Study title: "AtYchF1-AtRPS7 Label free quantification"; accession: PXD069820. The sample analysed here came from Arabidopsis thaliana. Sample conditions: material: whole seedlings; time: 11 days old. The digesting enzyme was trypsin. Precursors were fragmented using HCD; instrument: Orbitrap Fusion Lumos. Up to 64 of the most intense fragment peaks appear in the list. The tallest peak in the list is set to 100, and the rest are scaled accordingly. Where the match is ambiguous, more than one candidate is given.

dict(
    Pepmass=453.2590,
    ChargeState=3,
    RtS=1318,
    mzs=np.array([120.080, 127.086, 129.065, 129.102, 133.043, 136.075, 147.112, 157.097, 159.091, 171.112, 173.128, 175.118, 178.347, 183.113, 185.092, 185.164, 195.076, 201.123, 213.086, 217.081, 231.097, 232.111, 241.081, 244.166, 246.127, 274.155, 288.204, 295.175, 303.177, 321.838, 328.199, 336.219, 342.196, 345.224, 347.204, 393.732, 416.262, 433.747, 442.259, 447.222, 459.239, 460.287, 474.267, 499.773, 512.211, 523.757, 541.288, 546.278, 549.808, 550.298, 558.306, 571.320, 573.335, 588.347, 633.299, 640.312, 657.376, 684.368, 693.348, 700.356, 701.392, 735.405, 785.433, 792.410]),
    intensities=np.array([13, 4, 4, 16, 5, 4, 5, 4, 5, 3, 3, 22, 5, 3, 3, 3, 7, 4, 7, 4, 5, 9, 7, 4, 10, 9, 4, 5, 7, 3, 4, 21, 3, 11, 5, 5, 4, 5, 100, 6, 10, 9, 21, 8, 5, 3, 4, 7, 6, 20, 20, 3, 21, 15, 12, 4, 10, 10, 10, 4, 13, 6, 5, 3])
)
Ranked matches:
1. KAQMVVQVEAVR (99%)
Modified residues: none; Molecular formula: C58H104N18O17S; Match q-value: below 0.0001; Precursor neutral mass: 1356.755 Da; Residues whose order the peaks leave open: K1-Q3, A10-V11
Identified fragments: {"175.118": "y1 +R", "345.224": "y3 +AV", "474.267": "y4 +E", "573.335": "y5 +V", "701.392": "y6 +Q", "328.199": "b3 +KAQ", "459.239": "b4 +M", "558.306": "b5 +V", "657.376": "b6 +V", "785.433": "b7 +Q", "684.368": "y6-NH3", "342.196": "y6-H2O(2+)", "183.113": "b2-NH3", "433.747": "b8-H2O(2+)"}
Probably co-isolated: SPETEHPNKVFGWGAR/4 at m/z 453.73, with b2 185.092, y3 303.177, y5 546.278, y6 693.348, y7 792.410